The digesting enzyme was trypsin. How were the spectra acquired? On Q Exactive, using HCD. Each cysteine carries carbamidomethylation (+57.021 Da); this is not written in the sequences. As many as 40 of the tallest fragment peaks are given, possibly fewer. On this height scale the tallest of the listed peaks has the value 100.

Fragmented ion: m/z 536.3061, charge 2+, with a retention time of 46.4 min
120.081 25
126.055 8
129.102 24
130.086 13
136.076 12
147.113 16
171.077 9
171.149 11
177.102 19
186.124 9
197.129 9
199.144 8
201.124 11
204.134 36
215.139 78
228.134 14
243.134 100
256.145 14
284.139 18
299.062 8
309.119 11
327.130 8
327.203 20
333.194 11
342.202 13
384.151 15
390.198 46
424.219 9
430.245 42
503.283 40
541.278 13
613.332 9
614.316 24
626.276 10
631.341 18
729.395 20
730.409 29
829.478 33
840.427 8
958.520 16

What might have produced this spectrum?
IEVVQIGEGK
Confidence in the match: 99%
Competing matches: nothing close

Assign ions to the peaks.
147.113 = y(1) | 204.134 = y(2) | 390.198 = y(4) | 503.283 = y(5) | 631.341 = y(6) | 730.409 = y(7) | 829.478 = y(8) | 958.520 = y(9) | 243.134 = b(2) | 342.202 = b(3) | 129.102 = y(1)-H2O | 130.086 = y(1)-NH3 | 186.124 = y(2)-H2O | 613.332 = y(6)-H2O | 614.316 = y(6)-NH3 | 215.139 = a(2) | 171.149 = internal VV-CO | 199.144 = internal VV | 228.134 = internal VQ | 327.203 = internal VVQ

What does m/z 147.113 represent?
The peak at m/z 147.113 is the ion y(1), which here means the last residue (K), charge 1+.

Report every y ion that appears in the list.
y1, y2, y4, y5, y6, y7, y8 and y9.

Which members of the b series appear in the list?
b2 and b3.

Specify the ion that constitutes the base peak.
The annotation at m/z 243.134 is b(2), which stands for the first 2 residues (IE), charge 1+.